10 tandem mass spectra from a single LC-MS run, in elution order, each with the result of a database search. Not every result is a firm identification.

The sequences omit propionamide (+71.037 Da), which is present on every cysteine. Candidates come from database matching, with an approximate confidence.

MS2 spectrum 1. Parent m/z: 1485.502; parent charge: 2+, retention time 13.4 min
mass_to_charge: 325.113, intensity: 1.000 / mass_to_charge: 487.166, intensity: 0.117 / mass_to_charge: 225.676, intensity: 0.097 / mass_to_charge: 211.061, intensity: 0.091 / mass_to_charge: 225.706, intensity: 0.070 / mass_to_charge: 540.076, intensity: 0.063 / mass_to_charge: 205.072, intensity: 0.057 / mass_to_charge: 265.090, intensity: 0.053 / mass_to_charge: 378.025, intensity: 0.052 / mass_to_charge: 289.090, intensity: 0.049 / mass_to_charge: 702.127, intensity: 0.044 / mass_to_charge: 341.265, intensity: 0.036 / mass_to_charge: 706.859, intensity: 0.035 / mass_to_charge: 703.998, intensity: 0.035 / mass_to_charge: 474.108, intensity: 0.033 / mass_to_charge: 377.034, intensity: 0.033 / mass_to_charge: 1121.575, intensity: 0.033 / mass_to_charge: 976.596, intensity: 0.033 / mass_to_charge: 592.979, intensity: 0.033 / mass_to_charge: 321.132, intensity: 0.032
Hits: unidentified

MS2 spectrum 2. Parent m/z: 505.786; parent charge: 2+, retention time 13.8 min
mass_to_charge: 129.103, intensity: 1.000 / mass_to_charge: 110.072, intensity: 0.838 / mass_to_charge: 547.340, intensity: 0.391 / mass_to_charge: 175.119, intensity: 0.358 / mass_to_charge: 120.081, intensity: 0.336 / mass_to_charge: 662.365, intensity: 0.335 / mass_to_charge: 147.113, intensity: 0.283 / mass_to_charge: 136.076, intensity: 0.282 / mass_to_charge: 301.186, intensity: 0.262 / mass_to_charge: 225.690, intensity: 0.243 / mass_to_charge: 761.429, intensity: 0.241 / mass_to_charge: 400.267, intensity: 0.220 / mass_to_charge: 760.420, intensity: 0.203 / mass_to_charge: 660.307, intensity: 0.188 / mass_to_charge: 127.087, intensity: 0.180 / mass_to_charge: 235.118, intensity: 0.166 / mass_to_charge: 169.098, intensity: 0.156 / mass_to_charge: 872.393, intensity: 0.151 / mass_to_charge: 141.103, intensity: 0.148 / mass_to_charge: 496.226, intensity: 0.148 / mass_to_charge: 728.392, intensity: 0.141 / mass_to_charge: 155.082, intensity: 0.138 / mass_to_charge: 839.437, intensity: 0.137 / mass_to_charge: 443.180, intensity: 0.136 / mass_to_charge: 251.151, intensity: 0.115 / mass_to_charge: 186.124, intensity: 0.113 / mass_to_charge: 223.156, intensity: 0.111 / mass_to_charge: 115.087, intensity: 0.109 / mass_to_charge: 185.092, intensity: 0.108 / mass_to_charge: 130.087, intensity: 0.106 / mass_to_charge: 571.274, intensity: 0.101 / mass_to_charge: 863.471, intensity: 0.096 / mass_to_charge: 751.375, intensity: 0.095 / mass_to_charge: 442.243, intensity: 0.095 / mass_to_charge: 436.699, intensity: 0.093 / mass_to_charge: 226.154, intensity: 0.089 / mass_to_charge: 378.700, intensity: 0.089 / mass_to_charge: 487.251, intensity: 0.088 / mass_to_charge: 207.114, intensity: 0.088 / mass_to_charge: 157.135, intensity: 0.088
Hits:
1) HLTEGNVLK - 55%
Annotated peaks: y1-H2O 129.103 | imm H 110.072 | y1 147.113 | y7 760.420 | b2 251.151 | a2 223.156 | y1-NH3 130.087 | b7 751.375

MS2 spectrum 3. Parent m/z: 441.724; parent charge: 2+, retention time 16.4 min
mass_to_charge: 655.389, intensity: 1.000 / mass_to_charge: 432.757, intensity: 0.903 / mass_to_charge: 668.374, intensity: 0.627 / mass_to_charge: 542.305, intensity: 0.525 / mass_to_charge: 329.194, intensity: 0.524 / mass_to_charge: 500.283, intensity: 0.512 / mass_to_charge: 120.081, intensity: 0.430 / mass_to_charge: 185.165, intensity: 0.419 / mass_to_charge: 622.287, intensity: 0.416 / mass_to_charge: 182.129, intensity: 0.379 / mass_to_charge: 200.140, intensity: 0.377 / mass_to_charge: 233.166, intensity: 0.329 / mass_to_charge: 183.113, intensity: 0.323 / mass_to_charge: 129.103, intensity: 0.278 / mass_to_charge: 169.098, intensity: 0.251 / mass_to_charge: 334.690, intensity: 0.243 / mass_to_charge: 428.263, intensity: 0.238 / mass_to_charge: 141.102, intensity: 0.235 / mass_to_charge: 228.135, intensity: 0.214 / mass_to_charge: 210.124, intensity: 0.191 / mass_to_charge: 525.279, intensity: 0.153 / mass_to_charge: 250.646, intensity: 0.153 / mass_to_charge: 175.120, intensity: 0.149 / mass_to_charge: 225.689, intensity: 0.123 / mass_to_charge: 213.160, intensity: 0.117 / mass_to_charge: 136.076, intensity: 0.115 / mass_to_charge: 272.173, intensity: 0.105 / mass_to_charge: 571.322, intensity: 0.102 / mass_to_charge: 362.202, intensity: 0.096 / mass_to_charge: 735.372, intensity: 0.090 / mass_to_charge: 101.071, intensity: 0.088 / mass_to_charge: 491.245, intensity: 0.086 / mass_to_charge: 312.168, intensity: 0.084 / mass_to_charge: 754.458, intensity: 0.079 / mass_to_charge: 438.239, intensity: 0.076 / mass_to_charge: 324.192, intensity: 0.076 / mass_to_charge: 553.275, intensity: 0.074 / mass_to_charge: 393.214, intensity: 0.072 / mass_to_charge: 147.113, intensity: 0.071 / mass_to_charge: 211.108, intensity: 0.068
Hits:
1) FIMESGAK - 90%
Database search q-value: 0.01
Annotated peaks: imm F 120.081 | y6 622.287 | y2-H2O 200.140 | a2 233.166 | y1-H2O 129.103 | y4 362.202 | y7 735.372 | y5 491.245 | y1 147.113
Likely co-fragmented peptide: QVLNVGPR, charge 2, m/z 441.76; its peaks: y1 175.120 | b2 228.135 | y2 272.173 | y3 329.194 | y4 428.263 | y5 542.305 | y6 655.389 | y7 754.458

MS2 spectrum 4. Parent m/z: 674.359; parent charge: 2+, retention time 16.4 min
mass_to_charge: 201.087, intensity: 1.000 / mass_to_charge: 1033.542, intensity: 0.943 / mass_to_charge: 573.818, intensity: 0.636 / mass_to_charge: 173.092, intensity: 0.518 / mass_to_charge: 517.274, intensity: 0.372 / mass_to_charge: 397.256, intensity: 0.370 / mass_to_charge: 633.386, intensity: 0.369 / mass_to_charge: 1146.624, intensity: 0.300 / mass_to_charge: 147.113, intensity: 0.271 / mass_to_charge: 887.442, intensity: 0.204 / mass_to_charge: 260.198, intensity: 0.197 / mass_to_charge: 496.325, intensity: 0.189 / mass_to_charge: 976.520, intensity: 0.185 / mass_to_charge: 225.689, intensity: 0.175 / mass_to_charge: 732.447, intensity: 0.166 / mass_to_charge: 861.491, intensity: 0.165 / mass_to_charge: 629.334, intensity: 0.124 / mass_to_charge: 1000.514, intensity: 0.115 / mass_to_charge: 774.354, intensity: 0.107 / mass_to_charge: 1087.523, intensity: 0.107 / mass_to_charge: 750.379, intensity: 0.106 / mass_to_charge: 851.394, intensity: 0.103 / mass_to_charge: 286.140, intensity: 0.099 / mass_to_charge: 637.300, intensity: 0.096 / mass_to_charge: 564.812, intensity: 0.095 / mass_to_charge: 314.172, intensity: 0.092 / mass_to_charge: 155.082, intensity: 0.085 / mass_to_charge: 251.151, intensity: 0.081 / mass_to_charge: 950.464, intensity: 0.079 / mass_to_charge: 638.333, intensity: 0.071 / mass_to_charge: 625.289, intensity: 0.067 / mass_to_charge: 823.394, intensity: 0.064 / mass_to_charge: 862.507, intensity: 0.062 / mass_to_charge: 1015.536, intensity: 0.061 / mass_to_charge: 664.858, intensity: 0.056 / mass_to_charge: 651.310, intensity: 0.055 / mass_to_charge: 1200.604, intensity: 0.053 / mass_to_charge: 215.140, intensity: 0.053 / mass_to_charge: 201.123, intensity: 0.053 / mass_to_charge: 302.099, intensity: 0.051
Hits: unassigned

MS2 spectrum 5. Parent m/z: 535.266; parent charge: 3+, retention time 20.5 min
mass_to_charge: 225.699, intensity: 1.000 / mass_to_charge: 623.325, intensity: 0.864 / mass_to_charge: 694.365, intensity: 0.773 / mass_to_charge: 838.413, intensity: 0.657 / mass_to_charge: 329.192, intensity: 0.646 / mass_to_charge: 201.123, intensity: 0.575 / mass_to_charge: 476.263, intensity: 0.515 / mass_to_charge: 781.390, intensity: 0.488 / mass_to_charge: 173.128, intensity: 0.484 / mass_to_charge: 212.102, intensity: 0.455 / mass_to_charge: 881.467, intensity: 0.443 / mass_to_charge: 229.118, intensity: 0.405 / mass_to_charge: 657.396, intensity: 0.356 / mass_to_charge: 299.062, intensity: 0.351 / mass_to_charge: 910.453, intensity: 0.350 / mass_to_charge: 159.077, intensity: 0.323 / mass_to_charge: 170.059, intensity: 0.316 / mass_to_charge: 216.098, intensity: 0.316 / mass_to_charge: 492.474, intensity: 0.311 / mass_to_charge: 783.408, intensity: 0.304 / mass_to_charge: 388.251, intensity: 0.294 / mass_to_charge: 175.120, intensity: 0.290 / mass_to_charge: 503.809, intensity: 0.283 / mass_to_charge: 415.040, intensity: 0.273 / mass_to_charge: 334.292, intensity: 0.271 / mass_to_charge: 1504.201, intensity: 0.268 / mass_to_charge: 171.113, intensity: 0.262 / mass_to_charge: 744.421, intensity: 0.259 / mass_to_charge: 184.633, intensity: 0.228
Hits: no peptide assigned

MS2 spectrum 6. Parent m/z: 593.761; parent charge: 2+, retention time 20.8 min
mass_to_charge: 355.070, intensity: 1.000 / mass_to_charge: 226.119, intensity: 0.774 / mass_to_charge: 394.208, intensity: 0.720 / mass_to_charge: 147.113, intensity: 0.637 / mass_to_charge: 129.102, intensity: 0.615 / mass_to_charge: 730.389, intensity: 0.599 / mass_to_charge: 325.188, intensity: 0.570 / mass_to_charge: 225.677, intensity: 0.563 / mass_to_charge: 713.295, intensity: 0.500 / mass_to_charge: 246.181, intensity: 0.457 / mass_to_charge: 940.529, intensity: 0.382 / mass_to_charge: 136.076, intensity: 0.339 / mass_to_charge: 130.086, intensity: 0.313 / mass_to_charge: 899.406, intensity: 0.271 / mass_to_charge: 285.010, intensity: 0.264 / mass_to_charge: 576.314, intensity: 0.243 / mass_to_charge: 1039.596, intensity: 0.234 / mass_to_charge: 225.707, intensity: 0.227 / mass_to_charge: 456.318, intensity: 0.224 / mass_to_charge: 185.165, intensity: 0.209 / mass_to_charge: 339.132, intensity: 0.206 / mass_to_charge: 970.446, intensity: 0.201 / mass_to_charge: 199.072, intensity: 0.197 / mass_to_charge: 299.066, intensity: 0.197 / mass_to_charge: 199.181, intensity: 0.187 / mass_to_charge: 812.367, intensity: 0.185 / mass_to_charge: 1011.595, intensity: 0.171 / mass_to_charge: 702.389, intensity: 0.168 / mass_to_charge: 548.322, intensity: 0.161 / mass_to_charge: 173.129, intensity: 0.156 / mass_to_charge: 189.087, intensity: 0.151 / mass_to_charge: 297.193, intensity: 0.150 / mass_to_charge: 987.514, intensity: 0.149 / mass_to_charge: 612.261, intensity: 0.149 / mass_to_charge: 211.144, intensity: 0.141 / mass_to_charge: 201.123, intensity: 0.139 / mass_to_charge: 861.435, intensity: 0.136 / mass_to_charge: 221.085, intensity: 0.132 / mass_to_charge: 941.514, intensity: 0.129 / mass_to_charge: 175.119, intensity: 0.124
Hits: none found

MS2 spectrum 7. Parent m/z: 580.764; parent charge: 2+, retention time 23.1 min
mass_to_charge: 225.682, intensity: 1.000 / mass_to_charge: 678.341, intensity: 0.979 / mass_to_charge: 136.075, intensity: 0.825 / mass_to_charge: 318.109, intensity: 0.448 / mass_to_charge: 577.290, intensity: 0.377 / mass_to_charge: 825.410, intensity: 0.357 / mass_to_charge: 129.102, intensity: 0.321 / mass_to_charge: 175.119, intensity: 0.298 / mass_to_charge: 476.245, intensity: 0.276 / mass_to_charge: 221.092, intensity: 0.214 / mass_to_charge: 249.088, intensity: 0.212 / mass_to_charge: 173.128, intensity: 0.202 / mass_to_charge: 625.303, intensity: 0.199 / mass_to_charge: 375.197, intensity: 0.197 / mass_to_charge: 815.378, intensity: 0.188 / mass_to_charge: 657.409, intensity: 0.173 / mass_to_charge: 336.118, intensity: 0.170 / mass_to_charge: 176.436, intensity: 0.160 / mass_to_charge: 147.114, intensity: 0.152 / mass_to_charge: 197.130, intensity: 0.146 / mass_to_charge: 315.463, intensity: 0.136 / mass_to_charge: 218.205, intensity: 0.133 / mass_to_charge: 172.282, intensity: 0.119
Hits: unknown

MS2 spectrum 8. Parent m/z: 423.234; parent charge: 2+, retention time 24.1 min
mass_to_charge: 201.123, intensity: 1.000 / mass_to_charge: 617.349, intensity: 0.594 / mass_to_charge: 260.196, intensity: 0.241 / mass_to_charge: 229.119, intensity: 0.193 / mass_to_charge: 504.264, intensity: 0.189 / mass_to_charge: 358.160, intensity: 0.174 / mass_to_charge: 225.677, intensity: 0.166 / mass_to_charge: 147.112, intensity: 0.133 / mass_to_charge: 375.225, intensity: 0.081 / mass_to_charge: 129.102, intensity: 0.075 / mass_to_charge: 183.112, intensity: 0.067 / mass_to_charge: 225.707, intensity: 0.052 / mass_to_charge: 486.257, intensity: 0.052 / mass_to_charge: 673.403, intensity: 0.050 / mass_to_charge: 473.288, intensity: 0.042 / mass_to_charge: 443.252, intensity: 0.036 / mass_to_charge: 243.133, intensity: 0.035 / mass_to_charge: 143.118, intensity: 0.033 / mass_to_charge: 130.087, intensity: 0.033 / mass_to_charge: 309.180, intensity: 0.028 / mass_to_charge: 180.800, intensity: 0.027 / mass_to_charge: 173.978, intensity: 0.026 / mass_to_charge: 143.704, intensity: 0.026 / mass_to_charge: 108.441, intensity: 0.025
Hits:
1) DLIEDLK - 90%
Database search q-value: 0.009
Annotated peaks: a2 201.123 | y5 617.349 | y2 260.196 | b2 229.119 | y4 504.264 | internal IED 358.160 | y1 147.112 | y3 375.225 | y1-H2O 129.102 | y4-H2O 486.257 | internal IE 243.133 | y1-NH3 130.087 | y5 2+ 309.180

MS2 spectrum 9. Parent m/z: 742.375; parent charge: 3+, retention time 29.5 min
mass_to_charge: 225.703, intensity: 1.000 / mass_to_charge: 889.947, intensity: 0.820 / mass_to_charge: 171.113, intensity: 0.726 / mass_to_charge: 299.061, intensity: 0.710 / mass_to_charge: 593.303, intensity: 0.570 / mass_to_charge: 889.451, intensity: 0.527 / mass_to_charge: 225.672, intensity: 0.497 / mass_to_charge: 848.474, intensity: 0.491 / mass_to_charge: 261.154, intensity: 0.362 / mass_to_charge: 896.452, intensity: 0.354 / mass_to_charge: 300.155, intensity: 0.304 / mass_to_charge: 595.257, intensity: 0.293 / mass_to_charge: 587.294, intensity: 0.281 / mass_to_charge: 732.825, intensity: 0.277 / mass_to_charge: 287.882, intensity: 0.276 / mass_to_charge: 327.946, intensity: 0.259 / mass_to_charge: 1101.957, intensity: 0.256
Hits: not identified

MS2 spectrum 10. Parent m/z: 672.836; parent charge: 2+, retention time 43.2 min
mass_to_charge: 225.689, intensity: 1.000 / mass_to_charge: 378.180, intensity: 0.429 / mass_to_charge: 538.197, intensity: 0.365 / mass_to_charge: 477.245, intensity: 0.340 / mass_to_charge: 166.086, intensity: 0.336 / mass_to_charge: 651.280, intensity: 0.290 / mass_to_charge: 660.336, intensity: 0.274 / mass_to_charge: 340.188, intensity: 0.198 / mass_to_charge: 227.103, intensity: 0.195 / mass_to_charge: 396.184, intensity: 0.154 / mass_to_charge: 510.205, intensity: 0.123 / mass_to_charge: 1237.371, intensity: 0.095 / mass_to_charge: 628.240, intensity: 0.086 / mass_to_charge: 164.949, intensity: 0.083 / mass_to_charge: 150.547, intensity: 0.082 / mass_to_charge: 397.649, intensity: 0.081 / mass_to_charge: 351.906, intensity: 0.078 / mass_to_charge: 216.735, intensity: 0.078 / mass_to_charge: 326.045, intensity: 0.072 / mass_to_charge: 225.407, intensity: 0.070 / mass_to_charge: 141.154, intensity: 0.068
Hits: unassigned

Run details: The sample is from Mus musculus. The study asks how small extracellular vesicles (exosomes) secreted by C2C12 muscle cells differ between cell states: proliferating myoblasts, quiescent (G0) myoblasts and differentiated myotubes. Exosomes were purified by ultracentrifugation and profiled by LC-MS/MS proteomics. Exosome pellets from ultracentrifugation, lysed, 50 µg run on SDS-PAGE, lanes cut into 10 slices, reduced, alkylated, in-gel trypsin digest, C18 tip desalting; nanoLC on PepMap C18 25 cm column, 60 min gradient, Orbitrap Exploris 240. The sample: strain: C2C12A2 myoblast subclone; material: small extracellular vesicles (exosomes) from culture supernatant; extract: ultracentrifugation exosome pellet, SDS-PAGE in-gel trypsin digest. Enzyme used for proteolysis: trypsin. How were the spectra acquired? On Orbitrap Exploris 240, using HCD.